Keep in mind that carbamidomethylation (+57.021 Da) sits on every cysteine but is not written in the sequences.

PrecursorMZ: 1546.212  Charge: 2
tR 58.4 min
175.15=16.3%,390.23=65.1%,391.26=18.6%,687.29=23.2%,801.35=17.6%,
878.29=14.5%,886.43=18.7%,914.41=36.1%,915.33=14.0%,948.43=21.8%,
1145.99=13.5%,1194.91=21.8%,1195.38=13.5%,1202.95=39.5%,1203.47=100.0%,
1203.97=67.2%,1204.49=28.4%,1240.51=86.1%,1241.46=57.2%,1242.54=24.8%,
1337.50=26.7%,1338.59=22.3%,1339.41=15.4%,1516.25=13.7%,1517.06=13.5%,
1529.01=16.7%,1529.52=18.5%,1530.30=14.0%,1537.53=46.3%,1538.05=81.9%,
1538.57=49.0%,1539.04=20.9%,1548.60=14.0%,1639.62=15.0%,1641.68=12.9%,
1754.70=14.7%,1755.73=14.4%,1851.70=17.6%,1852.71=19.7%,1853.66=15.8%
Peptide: HSTVFDNLPNPDDRKDYELLCGDNTR
Certainty: highly likely, 90%
PTMs: only the fixed ones
Calculated monoisotopic mass: 3090.4101 Da
Measured neutral mass: 3090.409 Da
Stretches of unproven order: H1-D6, P9-D12, R14-D16, Y17-E18, L19-D23, N24-T25
Annotated peaks: y1 at 175.15 | y3 at 390.23 | y8 at 948.43 | y10 at 1240.51 | y13 at 1639.62 | y14 at 1754.70 | y14(2+) at 878.29 | y19(2+) at 1145.99 | y20(2+) at 1203.47 | b6 at 687.29 | b7 at 801.35 | b8 at 914.41 | b12 at 1337.50 | b16 at 1851.70 | a8 at 886.43 | parent-H2O(2+) at 1537.53 | parent-NH3(2+) at 1538.05 | y3+i at 391.26 | b8+i at 915.33 | y10+i at 1241.46 | b12+i at 1338.59 | y14+i at 1755.73 | b16+i at 1852.71

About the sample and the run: The protease here was trypsin. MS2 fragmentation method: HCD. Fragment masses are of low resolution, good to about 0.5 m/z.